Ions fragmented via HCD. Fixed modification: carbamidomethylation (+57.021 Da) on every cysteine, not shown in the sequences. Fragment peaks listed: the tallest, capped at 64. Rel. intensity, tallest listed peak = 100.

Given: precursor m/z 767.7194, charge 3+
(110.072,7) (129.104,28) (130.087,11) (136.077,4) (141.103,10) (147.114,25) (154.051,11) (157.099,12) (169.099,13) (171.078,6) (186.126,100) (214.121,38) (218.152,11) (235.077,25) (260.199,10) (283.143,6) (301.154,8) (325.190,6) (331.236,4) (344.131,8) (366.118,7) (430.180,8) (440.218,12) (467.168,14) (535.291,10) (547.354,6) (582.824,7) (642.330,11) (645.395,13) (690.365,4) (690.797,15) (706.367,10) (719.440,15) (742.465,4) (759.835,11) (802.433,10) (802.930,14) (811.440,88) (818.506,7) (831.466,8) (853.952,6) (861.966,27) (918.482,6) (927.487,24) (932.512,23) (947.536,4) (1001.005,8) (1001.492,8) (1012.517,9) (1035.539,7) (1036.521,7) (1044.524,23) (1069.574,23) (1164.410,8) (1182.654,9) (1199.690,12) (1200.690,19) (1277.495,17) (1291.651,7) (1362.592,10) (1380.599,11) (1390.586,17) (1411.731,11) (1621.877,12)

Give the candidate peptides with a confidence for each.
NVSM[Oxidation]MTPINDLHTADSLNLAK
Confidence: 0.98
Other possibilities: none close

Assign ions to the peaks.
imm H at 110.072; y1-H2O+ at 129.104; y1-NH3+ at 130.087; y1+ at 147.114; a2+ at 186.126; b2+ at 214.121; y2+ at 218.152; SM[Oxidation] internal at 235.077; b3-H2O+ at 283.143; b3+ at 301.154; PIN internal at 325.190; y3+ at 331.236; SM[Oxidation]M internal at 366.118; b4-H2O+ at 430.180; PIND internal at 440.218; SM[Oxidation]MT internal at 467.168; y10++ at 535.291; y11-H2O++ at 582.824; y6+ at 645.395; PINDLH internal at 690.365; y13++ at 706.367; y15-H2O++ at 802.433; y15-NH3++ at 802.930; y15++ at 811.440; y8+ at 831.466; y16++ at 861.966; y17-H2O++ at 918.482; y17++ at 927.487; y9+ at 932.512; y18++ at 1001.005; y19-CH4SO++ at 1012.517; y19++ at 1044.524; y10+ at 1069.574; y11+ at 1182.654; y13+ at 1411.731; y15+ at 1621.877

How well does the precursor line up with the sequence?
Theory gives m/z 767.7120; the error is then +9.7 ppm.